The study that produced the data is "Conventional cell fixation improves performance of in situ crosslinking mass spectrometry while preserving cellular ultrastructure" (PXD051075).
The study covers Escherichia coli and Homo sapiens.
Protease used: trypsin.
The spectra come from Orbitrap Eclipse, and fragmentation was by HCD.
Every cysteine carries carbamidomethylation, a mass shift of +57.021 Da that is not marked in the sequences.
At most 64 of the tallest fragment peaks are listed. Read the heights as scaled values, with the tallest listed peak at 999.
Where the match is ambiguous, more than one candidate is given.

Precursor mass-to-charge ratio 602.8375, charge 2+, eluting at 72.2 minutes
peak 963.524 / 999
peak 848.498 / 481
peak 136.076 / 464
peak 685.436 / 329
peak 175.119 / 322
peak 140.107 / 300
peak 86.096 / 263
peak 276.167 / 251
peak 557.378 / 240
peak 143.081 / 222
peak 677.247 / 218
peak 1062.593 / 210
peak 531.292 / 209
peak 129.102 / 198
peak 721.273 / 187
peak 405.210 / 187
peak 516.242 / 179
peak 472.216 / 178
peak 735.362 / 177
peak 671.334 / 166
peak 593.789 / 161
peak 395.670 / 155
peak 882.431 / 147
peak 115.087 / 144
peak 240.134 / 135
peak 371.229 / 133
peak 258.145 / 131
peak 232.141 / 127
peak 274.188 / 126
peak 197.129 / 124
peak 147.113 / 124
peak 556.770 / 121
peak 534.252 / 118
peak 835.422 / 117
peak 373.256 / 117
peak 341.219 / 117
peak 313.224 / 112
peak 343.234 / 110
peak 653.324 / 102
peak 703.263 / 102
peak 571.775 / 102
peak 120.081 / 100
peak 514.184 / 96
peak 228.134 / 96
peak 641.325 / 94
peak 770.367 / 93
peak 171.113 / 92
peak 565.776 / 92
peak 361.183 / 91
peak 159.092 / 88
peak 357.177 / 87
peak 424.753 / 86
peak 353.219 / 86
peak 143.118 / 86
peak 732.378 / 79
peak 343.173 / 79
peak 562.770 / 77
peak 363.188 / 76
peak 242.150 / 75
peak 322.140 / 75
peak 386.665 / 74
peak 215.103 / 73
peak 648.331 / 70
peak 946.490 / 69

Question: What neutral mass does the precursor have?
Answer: The value is 1203.660 Da, the product of (m/z − 1.00728) and 2.

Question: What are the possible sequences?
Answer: AAVDYQK[Propionyl]VVR, highly likely

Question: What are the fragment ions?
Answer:
115.087 a(2)
136.076 Imm-Y
143.081 b(2)
175.119 y(1)
242.150 b(3)
274.188 y(2)
357.177 b(4)
373.256 y(3)
424.753 y(6)^2
557.378 y(4)
685.436 y(5)
848.498 y(6)
963.524 y(7)
1062.593 y(8)